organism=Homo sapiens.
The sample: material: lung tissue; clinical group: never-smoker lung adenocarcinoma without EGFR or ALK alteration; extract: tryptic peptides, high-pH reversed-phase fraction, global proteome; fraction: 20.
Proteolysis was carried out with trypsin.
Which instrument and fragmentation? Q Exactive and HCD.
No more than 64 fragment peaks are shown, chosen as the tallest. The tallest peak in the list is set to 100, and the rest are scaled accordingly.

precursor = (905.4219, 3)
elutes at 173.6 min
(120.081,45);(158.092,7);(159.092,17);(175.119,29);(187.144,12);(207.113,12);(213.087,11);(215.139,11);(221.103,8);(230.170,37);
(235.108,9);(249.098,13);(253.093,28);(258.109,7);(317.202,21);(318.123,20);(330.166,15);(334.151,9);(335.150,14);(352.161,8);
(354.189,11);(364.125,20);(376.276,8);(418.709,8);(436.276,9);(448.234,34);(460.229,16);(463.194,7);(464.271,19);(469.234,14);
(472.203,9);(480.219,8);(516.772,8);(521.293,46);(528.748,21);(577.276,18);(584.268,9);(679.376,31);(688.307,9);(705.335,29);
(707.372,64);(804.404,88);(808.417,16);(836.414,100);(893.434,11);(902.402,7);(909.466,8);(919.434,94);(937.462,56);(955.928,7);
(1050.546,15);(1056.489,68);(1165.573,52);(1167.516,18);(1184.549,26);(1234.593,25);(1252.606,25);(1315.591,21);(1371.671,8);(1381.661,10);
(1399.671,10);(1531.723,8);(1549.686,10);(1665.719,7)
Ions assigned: immonium F 120.081 | y1-NH3 158.092 | immonium W 159.092 | y1 175.119 | internal-TL-CO 187.144 | internal-SF-CO 207.113 | internal-TL 215.139 | intact tag 230.170 | internal-SF 235.108 | internal-HD 253.093 | internal-QE 258.109 | b1 317.202 | y2-NH3 318.123 | internal-TLD 330.166 | y2 335.150 | internal-HDV 352.161 | a2 436.276 | y3 448.234 | b2 464.271 | internal-DVQE 472.203 | internal-QHDV 480.219 | b3 521.293 | y8++ 528.748 | y4 577.276 | y9-NH3++ 584.268 | a4 679.376 | y5-NH3 688.307 | y5 705.335 | b4 707.372 | y6 804.404 | a5 808.417 | b5 836.414 | y7-NH3 902.402 | a6 909.466 | y7 919.434 | b6 937.462 | b14++ 955.928 | b7 1050.546 | y8 1056.489 | b8 1165.573 | y9-NH3 1167.516 | y9 1184.549 | b9-H2O 1234.593 | b9 1252.606 | y10 1315.591 | a10 1371.671 | b10-H2O 1381.661 | b10 1399.671 | y12 1549.686
Leading candidate: [TMT6plex]-SFGWETLDSFMQHDVQELC[Carbamidomethyl]R (0.99)
Modifications: a TMT 6/10/11-plex tag on the N-terminus and carbamidomethylation on C19 | Calculated monoisotopic mass: 2713.2468 Da | Mass error: -1.1 ppm | Explained intensity: 89% | Bond coverage: 19 of 19 | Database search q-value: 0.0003 | Species: Homo sapiens | Measured neutral mass: 2713.244 Da